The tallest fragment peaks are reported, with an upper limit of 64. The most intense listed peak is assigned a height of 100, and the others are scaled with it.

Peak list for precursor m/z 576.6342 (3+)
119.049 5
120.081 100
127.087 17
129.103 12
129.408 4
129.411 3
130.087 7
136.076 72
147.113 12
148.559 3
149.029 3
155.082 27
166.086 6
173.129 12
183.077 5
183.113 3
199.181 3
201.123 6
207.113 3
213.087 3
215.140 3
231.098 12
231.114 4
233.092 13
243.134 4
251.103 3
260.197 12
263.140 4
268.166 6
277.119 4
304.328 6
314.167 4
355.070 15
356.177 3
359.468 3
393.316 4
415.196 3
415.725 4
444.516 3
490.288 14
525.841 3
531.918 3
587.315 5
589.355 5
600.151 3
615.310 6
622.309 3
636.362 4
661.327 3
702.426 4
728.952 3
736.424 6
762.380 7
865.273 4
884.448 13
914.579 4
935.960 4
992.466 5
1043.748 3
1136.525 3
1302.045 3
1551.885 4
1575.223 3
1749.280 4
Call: ERESLFTEFVTELK
Confidence: near certain
Modifications: none; Molecular formula: C78H122N18O26; Monoisotopic mass: 1726.8778 Da; Mass error: +1.7 ppm; Intensity explained: 36%; Cleavages seen: 8 of 13; Observed mass: 1726.881 Da; Residues the ladder does not order: E1-E3, S4-L5, T7-E8, T11-E12
Ions assigned:
120.081 Imm-F
490.288 y4+
129.103 y1-H2O+
147.113 y1+
260.197 y2+
130.087 y1-NH3+
762.380 b6+
615.310 b5+
736.424 y6+
589.355 y5+
992.466 b8+
587.315 a5+
661.327 b11-H2O++
415.196 b3+

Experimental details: The peptides result from digestion with trypsin. Acquired on Q Exactive.